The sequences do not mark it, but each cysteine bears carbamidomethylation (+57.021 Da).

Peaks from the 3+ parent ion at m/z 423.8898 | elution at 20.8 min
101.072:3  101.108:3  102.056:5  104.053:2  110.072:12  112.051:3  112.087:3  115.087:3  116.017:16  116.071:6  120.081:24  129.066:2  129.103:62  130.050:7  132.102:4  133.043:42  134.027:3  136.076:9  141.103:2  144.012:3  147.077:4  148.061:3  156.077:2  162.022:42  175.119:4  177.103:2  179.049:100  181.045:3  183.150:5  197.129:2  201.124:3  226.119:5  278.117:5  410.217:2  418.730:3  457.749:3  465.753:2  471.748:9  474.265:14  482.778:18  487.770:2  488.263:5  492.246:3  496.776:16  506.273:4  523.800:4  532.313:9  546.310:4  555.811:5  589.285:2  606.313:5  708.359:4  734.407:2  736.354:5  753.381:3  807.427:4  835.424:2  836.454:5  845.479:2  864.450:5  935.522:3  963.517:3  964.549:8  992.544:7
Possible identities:
* KKGFRGNGFVC (high, 90%)
Modifications: only the fixed ones | Chemical formula: C56H88N18O14S | Calculated mass: 1268.6448 Da | Explained intensity: 51% | Backbone bonds with an ion: 4 of 10 | Precursor neutral mass: 1268.648 Da
Ion assignments: 179.049 [y1]; 278.117 [y2]; 129.103 [b2^2+]; 845.479 [b8]; 992.544 [b9]; 496.776 [b9^2+]; 546.310 [b10^2+]; 487.770 [b9-H2O^2+]; 488.263 [b9-NH3^2+]; 101.108 [a1]; 964.549 [a9]; 112.087 [R-NH3 immonium]; 120.081 [F immonium]; 133.043 [C(cam) immonium]

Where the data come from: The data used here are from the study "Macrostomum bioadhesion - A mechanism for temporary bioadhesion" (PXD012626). Species of origin: Macrostomum lignano. Conditions of this sample: strain: DV1; material: tail tissue; extract: deglycosylated. Protease: Lys-N. Acquired on Q Exactive with HCD.